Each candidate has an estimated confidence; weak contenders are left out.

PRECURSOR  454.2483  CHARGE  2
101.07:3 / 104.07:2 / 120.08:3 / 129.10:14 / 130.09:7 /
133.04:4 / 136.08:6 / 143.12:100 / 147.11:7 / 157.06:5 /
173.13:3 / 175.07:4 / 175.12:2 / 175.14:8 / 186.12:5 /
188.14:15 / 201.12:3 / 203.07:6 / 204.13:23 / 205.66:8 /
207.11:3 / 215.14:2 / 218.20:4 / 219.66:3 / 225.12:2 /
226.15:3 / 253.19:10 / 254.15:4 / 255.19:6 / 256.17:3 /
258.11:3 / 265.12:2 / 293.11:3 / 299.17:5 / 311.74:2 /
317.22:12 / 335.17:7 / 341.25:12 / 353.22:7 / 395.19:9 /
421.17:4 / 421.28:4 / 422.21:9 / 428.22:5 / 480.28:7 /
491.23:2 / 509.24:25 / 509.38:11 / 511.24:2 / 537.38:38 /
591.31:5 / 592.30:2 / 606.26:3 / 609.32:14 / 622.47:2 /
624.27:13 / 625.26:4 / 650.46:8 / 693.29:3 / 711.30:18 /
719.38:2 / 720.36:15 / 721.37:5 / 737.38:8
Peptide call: (cam)-LQEYLGK
Certainty: high
PTMs: carbamidomethylation on the N-terminus; Intensity explained: 47%; Cleavages seen: 6 of 6; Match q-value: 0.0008; Organism: Homo sapiens; Stretches of unproven order: none
Peaks accounted for:
y1 147.11
y2 204.13
y3 317.22
y4 480.28
y5 609.32
y6 737.38
b2 299.17
b3 428.22
y1-18 129.10
y1-17 130.09
y2-18 186.12
y5-18 591.31
y5-17 592.30
y6-18 719.38
y6-17 720.36
a1 143.12
internal QE 258.11
internal EY-28 265.12
internal EY 293.11
internal QEY 421.17
immonium Q 101.07
immonium Y 136.08

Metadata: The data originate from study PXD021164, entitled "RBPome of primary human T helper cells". Sample organism: Homo sapiens. Conditions of this sample: material: induced regulatory CD4+ T cells; treatment: UV crosslinking; extract: oligo-dT RNA interactome capture eluate, RNase treated. The proteins underwent trypsin digestion. Tandem mass spectra were obtained on Q Exactive HF by means of HCD fragmentation.